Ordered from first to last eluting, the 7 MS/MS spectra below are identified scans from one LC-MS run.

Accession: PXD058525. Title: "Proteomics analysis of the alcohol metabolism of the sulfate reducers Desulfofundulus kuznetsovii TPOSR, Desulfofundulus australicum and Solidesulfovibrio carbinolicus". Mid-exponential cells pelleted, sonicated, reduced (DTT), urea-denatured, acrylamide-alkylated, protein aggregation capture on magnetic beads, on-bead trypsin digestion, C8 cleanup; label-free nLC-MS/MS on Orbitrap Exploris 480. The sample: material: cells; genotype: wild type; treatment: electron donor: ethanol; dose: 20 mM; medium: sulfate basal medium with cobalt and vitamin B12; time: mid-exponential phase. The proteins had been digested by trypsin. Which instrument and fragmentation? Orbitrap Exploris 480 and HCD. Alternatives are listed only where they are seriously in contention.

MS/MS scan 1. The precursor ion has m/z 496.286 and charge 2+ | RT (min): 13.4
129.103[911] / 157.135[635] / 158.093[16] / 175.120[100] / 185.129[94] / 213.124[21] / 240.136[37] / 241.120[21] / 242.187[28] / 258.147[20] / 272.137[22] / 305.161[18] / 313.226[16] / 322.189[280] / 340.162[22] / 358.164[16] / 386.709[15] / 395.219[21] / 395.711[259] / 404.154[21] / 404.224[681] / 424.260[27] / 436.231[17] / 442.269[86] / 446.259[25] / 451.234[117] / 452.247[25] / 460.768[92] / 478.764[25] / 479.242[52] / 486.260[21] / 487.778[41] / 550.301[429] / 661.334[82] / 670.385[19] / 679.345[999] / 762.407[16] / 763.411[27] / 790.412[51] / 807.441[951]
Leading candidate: AIKEVEFR (near certain, 99%)
Matched intensity: 81%
Assigned peaks: 157.135 [a2], 158.093 [y1-17], 175.120 [y1], 185.129 [b2], 213.124 [b4-17^2], 240.136 [internal-KE-18], 242.187 [internal-IK], 258.147 [internal-KE], 305.161 [y2-17], 313.226 [b3], 322.189 [y2], 358.164 [internal-EVE], 395.219 [y6-18^2], 395.711 [y6-17^2], 404.224 [y6^2], 424.260 [b4-18], 442.269 [b4], 451.234 [y3], 460.768 [y7^2], 486.260 [internal-KEVE], 550.301 [y4], 661.334 [y5-18], 670.385 [b6], 679.345 [y5], 790.412 [y6-17], 807.441 [y6]

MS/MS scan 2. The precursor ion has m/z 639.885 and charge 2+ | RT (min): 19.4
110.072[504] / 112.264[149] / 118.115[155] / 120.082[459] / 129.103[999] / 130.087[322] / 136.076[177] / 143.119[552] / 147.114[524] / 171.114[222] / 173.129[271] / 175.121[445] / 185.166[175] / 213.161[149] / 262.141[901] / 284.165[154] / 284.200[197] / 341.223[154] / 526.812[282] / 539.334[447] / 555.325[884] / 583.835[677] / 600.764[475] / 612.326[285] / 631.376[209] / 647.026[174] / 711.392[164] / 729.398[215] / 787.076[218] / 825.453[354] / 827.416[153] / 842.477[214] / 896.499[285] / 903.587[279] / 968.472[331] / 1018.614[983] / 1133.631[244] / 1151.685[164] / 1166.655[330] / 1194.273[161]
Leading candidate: VLAVASAQPPAVR (near certain, 99%)
Matched intensity: 16%
Assigned peaks: 175.121 [y1], 185.166 [a2], 213.161 [b2], 284.200 [b3], 539.334 [y5], 631.376 [precursor-17^2], 825.453 [y8], 896.499 [y9]
Probable second peptide in the scan: LGGPLLRPVDDK, charge 2, m/z 640.37; its peaks: 147.114 [y1], 171.114 [b2], 262.141 [y2], 729.398 [y6], 842.477 [y7], 903.587 [b9], 1018.614 [b10], 1166.655 [y11]

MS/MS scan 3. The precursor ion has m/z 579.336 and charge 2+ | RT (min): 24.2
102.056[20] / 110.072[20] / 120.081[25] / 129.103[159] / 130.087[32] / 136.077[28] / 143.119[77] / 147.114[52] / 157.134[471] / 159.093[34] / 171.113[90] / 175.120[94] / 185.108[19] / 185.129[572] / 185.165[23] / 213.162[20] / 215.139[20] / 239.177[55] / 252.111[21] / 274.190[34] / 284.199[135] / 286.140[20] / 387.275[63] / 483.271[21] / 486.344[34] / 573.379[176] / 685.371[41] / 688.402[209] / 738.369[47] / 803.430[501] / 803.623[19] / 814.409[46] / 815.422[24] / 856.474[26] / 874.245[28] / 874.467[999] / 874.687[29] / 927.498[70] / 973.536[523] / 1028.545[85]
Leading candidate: ALVADDSVLVR (near certain, 99%)
Matched intensity: 81%
Assigned peaks: 143.119 [internal-VA-28], 157.134 [a2], 171.113 [internal-VA], 175.120 [y1], 185.129 [b2], 185.165 [internal-LV-28], 213.162 [internal-LV], 274.190 [y2], 284.199 [b3], 286.140 [internal-VAD], 387.275 [y3], 486.344 [y4], 573.379 [y5], 688.402 [y6], 803.430 [y7], 874.467 [y8], 973.536 [y9]

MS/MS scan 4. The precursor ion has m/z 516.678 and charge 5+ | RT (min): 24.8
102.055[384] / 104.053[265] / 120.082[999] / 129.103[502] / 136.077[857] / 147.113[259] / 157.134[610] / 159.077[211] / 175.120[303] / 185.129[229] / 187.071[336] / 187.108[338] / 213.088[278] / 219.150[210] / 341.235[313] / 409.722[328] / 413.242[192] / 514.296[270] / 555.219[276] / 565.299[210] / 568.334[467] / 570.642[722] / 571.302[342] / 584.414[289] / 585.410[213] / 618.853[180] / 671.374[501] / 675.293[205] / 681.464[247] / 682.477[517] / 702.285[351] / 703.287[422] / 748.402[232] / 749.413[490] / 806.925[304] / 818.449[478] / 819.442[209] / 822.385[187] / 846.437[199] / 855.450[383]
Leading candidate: AILDLSAGEPDFNTPQHIKDAAKK (very likely, 90%)
Matched intensity: 43%
Assigned peaks: 102.055 [imm. E], 120.082 [imm. F], 129.103 [y1-18], 147.113 [y1], 157.134 [a2], 185.129 [b2], 413.242 [b4], 514.296 [y5-18], 568.334 [y10^2], 570.642 [y15^3], 618.853 [y11^2], 749.413 [y13^2], 806.925 [y14^2], 846.437 [y15-18^2], 855.450 [y15^2]

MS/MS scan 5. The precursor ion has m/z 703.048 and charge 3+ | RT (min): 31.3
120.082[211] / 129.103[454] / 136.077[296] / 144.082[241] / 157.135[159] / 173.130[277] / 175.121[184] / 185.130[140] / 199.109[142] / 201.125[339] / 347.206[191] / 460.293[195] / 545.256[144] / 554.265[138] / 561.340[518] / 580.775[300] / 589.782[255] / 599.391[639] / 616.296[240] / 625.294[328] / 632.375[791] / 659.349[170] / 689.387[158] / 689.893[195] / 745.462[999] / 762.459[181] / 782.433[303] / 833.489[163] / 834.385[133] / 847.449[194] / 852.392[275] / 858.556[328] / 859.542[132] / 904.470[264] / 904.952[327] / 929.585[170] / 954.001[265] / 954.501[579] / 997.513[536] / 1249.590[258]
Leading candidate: GGTPHEATTPTGAAILATLATR (very likely, 90%)
Matched intensity: 50%
Assigned peaks: 157.135 [internal-AI-28], 175.121 [y1], 185.130 [internal-AI], 199.109 [internal-TP], 347.206 [y3], 460.293 [y4], 545.256 [b12-18^2], 554.265 [b12^2], 561.340 [y5], 580.775 [b13-18^2], 589.782 [b13^2], 616.296 [b14-18^2], 625.294 [b14^2], 632.375 [y6], 745.462 [y7], 834.385 [b9-18], 852.392 [b9], 858.556 [y8], 929.585 [y9], 1249.590 [b14]

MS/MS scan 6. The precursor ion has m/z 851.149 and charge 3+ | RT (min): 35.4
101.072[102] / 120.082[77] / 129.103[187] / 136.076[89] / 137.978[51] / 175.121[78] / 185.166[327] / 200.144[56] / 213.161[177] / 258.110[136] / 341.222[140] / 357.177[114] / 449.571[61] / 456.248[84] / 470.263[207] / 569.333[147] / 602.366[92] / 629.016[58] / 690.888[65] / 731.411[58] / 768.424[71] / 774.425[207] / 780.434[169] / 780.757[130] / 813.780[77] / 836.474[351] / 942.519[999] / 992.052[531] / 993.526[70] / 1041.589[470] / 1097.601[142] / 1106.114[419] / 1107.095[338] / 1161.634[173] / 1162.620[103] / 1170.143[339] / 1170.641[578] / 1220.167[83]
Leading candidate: IVQEVVPDLRESIGATIEKEVAR (very likely, 90%)
Matched intensity: 78%
Assigned peaks: 101.072 [imm. Q], 175.121 [y1], 185.166 [a2], 213.161 [b2], 258.110 [internal-QE], 341.222 [b3], 357.177 [internal-VQE], 456.248 [internal-VQEV], 470.263 [b4], 569.333 [b5], 602.366 [y5], 731.411 [y6], 768.424 [b14^2], 780.434 [y21^3], 836.474 [y15^2], 942.519 [y17^2], 992.052 [y18^2], 1041.589 [y19^2], 1097.601 [y20-17^2], 1106.114 [y20^2], 1161.634 [y21-17^2], 1170.143 [y21^2], 1170.641 [y21^2 M+1]

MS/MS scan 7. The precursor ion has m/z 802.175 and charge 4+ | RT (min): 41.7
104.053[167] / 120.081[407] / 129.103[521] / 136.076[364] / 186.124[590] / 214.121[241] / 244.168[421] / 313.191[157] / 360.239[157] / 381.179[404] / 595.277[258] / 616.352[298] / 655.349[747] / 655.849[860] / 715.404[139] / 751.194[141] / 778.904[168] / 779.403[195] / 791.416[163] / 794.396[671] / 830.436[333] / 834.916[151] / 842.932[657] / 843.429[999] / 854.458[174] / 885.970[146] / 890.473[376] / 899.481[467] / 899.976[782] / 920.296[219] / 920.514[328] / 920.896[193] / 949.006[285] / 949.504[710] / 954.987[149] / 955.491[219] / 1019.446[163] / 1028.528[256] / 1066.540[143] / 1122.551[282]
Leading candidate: MLLFAHGFNIHFQQIVPPADVDVAMVAPK (very likely, 90%)
Matched intensity: 59%
Assigned peaks: 104.053 [imm. M], 120.081 [imm. F], 129.103 [y1-18], 244.168 [y2], 381.179 [internal-PPAD], 595.277 [internal-PPADVD], 616.352 [y6], 655.349 [y13^2], 655.849 [y13^2 M+1], 778.904 [b13^2], 779.403 [b13^2 M+1], 830.436 [y8], 842.932 [b14^2], 843.429 [b14^2 M+1], 890.473 [b15-18^2], 899.481 [b15^2], 899.976 [b15^2 M+1], 949.006 [b16^2]